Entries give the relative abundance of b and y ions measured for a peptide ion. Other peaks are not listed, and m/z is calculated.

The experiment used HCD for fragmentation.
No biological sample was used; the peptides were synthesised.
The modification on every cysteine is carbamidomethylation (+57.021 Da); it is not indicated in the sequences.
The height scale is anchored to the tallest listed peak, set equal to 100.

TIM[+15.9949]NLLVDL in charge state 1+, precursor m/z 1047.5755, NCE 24
362.174 7 b3+
476.217 13 b4+
589.301 83 b5+
686.408 5 y6+
702.385 91 b6+
801.454 100 b7+
833.444 13 y7+
916.481 37 b8+

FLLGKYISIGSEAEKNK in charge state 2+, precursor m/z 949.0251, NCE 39
147.113 12 y1+
261.156 100 y2+
374.244 8 b3+
389.251 23 y3+
431.265 6 b4+
518.293 11 y4+
559.360 8 b5+
589.330 14 y5+
722.424 16 b6+
805.405 6 y7+
835.508 4 b7+
862.427 23 y8+
975.511 8 y9+
1062.543 19 y10+
1175.627 9 y11+
1338.690 7 y12+

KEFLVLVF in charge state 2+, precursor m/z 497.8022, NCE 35
166.086 100 y1+
258.145 6 b2+
265.155 26 y2+
405.213 4 b3+
518.297 12 b4+
617.366 54 b5+
730.450 76 b6+
829.518 16 b7+

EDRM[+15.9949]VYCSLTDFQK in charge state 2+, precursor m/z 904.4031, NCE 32
147.113 66 y1+
275.171 48 y2+
401.178 23 b3+
422.240 95 y3+
529.208 16 b8++
537.267 48 y4+
548.213 5 b4+
636.273 18 b10++
638.314 48 y5+
647.282 32 b5+
693.787 9 b11++
751.398 18 y6+
782.368 30 y12++
810.345 43 b6+
838.430 20 y7+
839.882 16 y13++
970.376 27 b7+
998.461 20 y8+
1057.408 34 b8+
1161.525 20 y9+
1170.492 32 b9+
1260.593 7 y10+
1271.539 23 b10+
1386.566 100 b11+
1533.635 32 b12+
1661.693 7 b13+

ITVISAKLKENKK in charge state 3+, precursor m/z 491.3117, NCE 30
147.113 13 y1+
215.139 24 b2+
275.208 3 y2+
314.207 3 b3+
389.251 3 y3+
444.287 1 y7++
479.806 5 y8++
514.324 3 b5+
518.293 2 y4+
523.322 42 y9++
579.864 56 y10++
629.398 100 y11++
646.388 6 y5+
679.922 99 y12++
759.472 6 y6+
887.567 3 y7+
958.604 3 y8+
1045.636 9 y9+
1158.720 3 y10+

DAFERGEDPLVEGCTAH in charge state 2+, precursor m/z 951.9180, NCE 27
156.077 69 y1+
227.114 20 y2+
328.162 10 y3+
488.192 6 y4+
545.214 24 y5+
565.759 3 b10++
615.293 3 b11++
619.283 4 b5+
674.256 26 y6+
679.815 2 b12++
720.830 3 y13++
773.325 8 y7+
805.348 10 b7+
886.409 3 y8+
894.404 19 y16++
920.374 100 b8+
983.461 59 y9+
1098.488 5 y10+
1130.511 7 b10+
1229.580 16 b11+
1284.552 3 y12+
1358.622 8 b12+

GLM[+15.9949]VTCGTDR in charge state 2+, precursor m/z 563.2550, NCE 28
171.113 19 b2+
175.119 7 y1+
290.146 4 y2+
318.148 63 b3+
355.150 2 y6++
391.194 3 y3+
417.217 9 b4+
448.215 22 y4+
478.202 63 y8++
518.264 8 b5+
534.744 4 y9++
608.246 42 y5+
678.295 1 b6+
709.293 100 y6+
808.362 75 y7+
955.397 20 y8+

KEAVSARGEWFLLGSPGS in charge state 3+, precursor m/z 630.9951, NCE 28
106.050 3 y1+
258.145 2 b2+
260.124 100 y3+
347.156 5 y4+
404.178 2 y5+
517.262 2 y6+
557.786 2 b10++
631.320 28 b11++
687.862 36 b12++
688.852 8 y13++
744.404 21 b13++
772.915 21 b14++
816.431 50 b15++
817.420 20 y16++
893.468 2 b17++
1374.716 1 b12+

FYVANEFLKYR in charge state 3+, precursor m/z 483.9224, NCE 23
311.139 15 b2+
410.207 2 b3+
485.261 4 y7++
520.780 25 y8++
570.314 100 y9++
579.361 1 y4+
651.846 23 y10++
726.430 1 y5+

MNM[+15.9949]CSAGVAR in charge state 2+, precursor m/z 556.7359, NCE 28
175.119 16 y1+
246.091 43 b2+
246.156 41 y2+
345.224 7 y3+
393.126 37 b3+
402.246 40 y4+
434.194 100 y8++
473.283 37 y5+
491.216 84 y9++
553.157 8 b4+
560.315 70 y6+
640.189 3 b5+
711.226 3 b6+
720.346 100 y7+
867.381 64 y8+
981.424 17 y9+